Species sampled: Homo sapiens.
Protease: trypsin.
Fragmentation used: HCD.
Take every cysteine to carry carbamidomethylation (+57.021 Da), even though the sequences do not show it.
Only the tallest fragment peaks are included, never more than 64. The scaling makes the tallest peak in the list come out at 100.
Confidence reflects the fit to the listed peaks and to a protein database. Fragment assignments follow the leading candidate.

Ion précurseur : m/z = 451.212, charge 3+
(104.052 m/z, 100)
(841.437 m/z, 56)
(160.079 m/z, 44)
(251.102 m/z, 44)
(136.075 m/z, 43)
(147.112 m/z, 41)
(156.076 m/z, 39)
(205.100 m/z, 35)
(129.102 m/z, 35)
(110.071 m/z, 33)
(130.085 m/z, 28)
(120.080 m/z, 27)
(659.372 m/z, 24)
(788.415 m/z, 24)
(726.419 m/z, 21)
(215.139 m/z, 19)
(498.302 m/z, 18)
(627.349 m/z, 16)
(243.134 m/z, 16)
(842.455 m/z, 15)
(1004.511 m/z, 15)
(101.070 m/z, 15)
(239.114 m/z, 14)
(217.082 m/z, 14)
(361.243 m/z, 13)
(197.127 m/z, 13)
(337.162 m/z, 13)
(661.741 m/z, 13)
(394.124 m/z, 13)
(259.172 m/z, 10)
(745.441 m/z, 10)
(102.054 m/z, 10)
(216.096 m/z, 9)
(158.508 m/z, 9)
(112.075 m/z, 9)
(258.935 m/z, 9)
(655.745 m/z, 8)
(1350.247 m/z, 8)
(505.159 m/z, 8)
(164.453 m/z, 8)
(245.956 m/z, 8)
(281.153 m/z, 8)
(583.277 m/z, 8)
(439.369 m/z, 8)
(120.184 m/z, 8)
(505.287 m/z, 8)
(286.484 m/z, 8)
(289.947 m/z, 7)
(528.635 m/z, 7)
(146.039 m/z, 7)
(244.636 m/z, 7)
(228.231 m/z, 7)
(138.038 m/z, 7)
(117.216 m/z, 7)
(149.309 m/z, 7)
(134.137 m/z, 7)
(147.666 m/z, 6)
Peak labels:
  147.11 y1+ +K
  361.24 y3+ +TI
  498.30 y4+ +H
  627.35 y5+ +E
  726.42 y6+ +V
  841.44 y7+ +D
  1004.51 y8+ +Y
  129.10 y1-H2O+
  130.09 y1-NH3+
  205.10 a2+
  197.13 int(TI-H2O)
  215.14 int(TI)
  217.08 int(TN(deam))
  239.11 int(HT)
  394.12 int(N(deam)YD)
  102.05 imm(E)
  104.05 imm(M)
  110.07 imm(H)
  136.08 imm(Y)
Likeliest peptide: MTN(deam)YDVEHTIK
Confidence in the match: fair
Close rivals: MTNYDVEHTIK at M+1 - speculative
A deamidated peptide is hard to tell from a heavier isotope of the unmodified one.
Protein's organism: Homo sapiens
Observed mass: 1350.614 Da